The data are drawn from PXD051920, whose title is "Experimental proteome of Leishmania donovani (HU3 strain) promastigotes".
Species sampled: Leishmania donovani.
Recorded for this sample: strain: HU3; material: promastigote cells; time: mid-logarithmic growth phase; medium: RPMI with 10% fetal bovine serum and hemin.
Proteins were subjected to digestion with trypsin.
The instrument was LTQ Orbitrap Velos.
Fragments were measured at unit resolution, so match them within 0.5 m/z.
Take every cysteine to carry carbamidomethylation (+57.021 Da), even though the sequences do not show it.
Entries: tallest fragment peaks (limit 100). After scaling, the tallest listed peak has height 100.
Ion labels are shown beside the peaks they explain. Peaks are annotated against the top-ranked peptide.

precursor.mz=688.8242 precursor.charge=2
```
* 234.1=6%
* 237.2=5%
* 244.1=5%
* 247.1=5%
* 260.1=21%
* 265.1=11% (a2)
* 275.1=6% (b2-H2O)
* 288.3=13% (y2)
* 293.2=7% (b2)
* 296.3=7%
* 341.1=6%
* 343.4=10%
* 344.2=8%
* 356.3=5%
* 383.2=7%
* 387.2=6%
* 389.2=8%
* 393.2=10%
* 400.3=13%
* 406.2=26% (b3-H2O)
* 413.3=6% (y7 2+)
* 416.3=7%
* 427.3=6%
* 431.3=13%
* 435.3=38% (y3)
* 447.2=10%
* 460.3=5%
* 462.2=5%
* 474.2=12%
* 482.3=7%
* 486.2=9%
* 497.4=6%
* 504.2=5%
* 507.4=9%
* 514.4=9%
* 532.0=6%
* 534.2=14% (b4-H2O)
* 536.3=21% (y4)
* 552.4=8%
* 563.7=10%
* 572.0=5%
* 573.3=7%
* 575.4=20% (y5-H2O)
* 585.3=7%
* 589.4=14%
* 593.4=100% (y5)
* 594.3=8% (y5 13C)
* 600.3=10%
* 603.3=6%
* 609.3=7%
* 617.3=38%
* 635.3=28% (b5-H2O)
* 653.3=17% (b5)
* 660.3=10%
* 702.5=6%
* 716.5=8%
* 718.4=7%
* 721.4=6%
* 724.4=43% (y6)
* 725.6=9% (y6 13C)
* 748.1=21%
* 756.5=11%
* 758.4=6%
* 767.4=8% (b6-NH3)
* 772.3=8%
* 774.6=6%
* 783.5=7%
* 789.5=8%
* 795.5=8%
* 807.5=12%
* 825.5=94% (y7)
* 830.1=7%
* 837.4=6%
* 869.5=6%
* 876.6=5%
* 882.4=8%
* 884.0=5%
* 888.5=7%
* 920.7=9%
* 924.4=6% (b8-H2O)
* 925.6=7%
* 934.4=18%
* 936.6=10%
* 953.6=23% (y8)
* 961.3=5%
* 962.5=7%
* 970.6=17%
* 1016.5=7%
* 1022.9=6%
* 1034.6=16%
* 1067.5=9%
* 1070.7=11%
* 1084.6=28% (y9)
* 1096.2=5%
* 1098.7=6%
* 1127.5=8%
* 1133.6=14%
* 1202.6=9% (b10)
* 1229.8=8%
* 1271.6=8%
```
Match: EYMQTMGTFLR
How sure: secure
Mods: none | Intensity explained: 44% | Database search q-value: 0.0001